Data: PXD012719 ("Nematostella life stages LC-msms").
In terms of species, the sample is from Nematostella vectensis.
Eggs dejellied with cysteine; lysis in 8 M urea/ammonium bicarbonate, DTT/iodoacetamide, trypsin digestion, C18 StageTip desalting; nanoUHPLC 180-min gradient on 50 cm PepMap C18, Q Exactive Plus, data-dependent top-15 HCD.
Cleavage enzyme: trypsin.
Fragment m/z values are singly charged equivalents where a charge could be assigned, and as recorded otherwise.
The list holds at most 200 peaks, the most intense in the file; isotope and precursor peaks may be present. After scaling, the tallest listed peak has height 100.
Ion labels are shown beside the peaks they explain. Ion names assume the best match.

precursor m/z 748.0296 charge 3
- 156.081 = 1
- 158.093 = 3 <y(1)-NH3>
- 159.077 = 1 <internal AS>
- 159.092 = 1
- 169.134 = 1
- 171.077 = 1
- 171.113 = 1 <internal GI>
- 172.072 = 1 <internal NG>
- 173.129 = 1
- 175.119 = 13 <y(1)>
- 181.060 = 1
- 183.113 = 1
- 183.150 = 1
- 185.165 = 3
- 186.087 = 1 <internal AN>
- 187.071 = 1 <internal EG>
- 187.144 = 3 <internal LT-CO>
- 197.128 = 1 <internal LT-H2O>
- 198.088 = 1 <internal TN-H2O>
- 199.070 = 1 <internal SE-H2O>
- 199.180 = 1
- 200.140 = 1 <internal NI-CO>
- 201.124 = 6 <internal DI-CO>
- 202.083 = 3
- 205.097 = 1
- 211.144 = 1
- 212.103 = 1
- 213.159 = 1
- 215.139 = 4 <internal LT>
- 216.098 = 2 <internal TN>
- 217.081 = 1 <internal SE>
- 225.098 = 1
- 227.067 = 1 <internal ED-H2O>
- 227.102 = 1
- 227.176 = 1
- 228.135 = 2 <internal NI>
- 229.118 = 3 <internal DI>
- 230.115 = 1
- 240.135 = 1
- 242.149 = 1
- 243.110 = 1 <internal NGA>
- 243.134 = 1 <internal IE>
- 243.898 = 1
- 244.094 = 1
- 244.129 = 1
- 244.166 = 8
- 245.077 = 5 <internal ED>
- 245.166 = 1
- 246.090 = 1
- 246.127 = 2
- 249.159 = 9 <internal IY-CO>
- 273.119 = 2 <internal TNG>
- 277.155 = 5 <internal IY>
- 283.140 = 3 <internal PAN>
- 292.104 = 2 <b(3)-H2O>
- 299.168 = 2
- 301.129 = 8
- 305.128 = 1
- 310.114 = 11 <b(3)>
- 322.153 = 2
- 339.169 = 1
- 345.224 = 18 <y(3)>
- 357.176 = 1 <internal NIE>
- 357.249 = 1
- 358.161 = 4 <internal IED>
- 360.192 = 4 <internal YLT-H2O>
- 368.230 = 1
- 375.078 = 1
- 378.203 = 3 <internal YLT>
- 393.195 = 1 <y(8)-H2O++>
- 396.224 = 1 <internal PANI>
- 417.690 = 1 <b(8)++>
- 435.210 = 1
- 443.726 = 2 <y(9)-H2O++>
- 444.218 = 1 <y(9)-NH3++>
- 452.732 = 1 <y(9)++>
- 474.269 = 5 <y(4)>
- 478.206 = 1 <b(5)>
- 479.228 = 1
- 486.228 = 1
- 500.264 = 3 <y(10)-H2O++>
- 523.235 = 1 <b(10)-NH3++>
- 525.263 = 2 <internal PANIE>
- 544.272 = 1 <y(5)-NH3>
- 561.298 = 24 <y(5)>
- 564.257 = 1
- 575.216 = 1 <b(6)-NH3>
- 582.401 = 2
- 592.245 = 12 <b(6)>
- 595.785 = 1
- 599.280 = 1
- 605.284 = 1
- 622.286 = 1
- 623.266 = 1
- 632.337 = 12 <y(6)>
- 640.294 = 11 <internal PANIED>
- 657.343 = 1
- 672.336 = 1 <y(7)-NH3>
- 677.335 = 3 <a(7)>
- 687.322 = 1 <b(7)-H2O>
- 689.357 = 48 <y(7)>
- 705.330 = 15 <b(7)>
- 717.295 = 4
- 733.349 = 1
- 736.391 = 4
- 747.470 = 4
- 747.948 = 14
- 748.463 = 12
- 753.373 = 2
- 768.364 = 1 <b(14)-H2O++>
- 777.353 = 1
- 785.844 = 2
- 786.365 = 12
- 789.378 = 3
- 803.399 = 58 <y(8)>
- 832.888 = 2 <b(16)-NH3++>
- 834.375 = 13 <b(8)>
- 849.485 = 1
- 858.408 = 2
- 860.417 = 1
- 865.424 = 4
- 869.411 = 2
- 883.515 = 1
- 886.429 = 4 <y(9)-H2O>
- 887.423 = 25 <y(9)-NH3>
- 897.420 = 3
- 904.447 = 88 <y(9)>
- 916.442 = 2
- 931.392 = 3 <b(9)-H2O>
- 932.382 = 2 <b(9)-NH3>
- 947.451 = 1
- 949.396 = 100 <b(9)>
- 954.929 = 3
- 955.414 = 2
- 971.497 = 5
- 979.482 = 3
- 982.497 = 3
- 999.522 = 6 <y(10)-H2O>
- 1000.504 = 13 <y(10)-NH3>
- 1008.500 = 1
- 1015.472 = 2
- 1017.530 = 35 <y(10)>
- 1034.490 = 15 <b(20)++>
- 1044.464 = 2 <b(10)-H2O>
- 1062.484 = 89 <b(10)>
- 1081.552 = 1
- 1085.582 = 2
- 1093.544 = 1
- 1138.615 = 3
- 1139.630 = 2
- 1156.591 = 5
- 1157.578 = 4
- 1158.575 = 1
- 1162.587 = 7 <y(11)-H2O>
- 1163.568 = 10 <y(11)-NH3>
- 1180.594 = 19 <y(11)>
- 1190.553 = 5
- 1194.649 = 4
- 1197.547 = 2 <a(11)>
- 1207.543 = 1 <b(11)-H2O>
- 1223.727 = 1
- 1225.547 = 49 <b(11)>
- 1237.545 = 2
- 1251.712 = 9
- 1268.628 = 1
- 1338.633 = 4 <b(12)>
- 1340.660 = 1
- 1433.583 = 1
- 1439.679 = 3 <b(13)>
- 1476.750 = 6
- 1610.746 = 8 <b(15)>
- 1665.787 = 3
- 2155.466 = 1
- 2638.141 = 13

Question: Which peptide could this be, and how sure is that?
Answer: DGHPANIEDIYLTNGASEGIR
Reliability: very high, 99%

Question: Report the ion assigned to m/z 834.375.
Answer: The ion at m/z 834.375 is b(8), corresponding to the first 8 residues (DGHPANIE), charge 1+.

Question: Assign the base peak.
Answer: The peak at m/z 949.396 belongs to b(9), i.e. the first 9 residues (DGHPANIED), charge 1+.